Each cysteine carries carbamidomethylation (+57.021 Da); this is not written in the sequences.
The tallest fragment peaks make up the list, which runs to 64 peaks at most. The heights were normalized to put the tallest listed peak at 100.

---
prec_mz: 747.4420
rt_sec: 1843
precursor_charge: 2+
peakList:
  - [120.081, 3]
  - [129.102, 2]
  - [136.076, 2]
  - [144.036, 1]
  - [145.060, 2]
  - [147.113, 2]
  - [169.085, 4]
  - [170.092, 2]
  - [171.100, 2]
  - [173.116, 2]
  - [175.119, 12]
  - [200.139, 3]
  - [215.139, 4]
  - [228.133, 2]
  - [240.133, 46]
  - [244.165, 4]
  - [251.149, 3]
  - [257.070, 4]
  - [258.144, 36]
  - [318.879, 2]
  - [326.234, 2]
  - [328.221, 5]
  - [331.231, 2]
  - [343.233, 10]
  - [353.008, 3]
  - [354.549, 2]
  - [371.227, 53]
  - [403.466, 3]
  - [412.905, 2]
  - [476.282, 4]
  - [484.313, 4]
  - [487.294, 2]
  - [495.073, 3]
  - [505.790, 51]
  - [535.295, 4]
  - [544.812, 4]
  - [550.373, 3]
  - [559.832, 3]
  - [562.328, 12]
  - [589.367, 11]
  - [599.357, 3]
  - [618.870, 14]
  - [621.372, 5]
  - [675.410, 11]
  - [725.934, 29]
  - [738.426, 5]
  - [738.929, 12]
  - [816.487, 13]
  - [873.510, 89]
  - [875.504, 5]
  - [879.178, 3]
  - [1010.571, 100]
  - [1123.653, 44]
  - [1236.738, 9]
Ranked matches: {"[Carbamyl]-TLLLHGNIITSLR": 0.99}
Modifications: carbamylation on the N-terminus
Precursor mass error: -2.1 ppm
Protein: Centrosomal protein of 97 kDa (CEP97, Q8IW35)
Protein's organism: Homo sapiens
Fragment annotation: 145.060 b1, 175.119 y1, 200.139 int(NI-CO), 215.139 int(IT), 228.133 int(NI), 240.133 b2-H2O, 251.149 int(LH), 258.144 b2, 328.221 int(IIT), 343.233 a3, 371.227 b3, 476.282 y4, 484.313 b4, 505.790 y9++, 562.328 y10++, 589.367 y5, 618.870 y11++, 621.372 b5, 675.410 y12++, 738.426 p-H2O++, 738.929 p-NH3++, 816.487 y7, 873.510 y8, 1010.571 y9, 1123.653 y10, 1236.738 y11

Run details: The sample comes from Homo sapiens. Sample details: run type: fraction series; strain: HEK293; material: cells; fraction: 21. Digested with trypsin. Note that fragmentation was by HCD.